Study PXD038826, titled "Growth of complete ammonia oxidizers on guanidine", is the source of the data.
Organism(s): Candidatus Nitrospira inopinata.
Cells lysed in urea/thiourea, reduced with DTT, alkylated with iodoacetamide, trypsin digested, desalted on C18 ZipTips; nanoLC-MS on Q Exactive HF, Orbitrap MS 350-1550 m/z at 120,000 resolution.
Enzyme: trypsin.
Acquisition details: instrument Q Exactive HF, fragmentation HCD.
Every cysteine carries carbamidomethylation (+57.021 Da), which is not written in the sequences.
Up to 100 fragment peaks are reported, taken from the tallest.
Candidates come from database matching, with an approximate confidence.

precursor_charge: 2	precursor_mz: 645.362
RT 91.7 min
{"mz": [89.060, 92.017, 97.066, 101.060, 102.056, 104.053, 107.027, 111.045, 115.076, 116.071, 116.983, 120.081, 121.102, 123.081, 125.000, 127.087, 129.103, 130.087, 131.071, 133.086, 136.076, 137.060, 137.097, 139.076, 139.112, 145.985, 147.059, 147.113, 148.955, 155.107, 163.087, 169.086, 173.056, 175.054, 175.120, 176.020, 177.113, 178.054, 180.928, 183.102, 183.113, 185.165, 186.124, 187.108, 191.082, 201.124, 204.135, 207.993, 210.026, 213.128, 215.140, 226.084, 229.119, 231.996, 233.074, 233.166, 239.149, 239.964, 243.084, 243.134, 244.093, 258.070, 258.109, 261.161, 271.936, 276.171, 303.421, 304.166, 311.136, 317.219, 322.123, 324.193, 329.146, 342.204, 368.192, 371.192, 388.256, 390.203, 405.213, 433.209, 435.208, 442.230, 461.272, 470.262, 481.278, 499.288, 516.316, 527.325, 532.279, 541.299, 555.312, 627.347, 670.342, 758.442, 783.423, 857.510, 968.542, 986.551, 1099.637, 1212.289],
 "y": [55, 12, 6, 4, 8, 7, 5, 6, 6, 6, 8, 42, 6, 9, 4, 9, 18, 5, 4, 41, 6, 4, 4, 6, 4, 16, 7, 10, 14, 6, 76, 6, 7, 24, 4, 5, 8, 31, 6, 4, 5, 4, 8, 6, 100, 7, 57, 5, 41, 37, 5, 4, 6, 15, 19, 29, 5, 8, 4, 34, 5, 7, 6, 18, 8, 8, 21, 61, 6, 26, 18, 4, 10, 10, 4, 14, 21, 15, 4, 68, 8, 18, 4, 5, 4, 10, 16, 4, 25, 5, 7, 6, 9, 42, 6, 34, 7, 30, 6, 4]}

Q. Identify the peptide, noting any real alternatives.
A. [+43.0058]-FIEVLEQAIGK (0.90)

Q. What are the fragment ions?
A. 147.113 is y1; 204.135 is y2; 317.219 is y3; 388.256 is y4; 516.316 is y5; 758.442 is y7; 857.510 is y8; 986.551 is y9; 1099.637 is y10; 191.082 is b1; 304.166 is b2; 433.209 is b3; 532.279 is b4; 129.103 is y1-H2O; 130.087 is y1-NH3; 186.124 is y2-H2O; 187.108 is y2-NH3; 499.288 is y5-NH3; 968.542 is y9-H2O; 627.347 is b5-H2O; 163.087 is a1; 276.171 is a2; 405.213 is a3; 201.124 is EV-CO internal; 215.140 is IE-CO internal; 229.119 is EV internal; 243.134 is IE internal; 258.109 is EQ internal; 311.136 is EQA-H2O internal; 324.193 is IEV-H2O internal; 329.146 is EQA internal; 342.204 is IEV internal; 371.192 is LEQ internal; 442.230 is LEQA internal; 470.262 is VLEQ internal; 102.056 is imm. E; 120.081 is imm. F

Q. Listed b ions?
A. b1, b2, b3 and b4.